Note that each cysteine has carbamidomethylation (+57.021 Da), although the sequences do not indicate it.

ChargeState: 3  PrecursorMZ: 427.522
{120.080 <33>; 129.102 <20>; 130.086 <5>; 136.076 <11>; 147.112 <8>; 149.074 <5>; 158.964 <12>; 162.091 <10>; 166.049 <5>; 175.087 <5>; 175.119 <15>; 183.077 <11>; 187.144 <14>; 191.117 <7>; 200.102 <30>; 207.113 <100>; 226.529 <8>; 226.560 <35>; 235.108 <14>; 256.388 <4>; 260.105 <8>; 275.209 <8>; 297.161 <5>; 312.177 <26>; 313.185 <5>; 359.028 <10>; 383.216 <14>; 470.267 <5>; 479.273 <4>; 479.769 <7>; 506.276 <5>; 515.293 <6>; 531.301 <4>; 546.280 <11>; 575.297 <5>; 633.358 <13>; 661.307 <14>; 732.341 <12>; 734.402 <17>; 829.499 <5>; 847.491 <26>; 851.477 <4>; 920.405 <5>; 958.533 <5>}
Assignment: MQTGMADYAHR
Estimated confidence: 99%
Theoretical neutral mass: 1279.5438 Da; Explained intensity: 20%; Cleavages seen: 8 of 10; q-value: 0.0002; Measured neutral mass: 1279.544 Da; Residues the ladder does not order: M1-Q2, G4-M5
Labelled peaks: 312.177 = y2; 175.119 = y1; 661.307 = y5; 383.216 = y3; 732.341 = y6; 136.076 = imm Y; 546.280 = y4; 260.105 = b2; 920.405 = y8

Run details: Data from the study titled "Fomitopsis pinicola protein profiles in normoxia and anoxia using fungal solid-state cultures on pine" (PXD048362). Species sampled: Fomitopsis pinicola. Digested with trypsin. The data come from Orbitrap Exploris 480.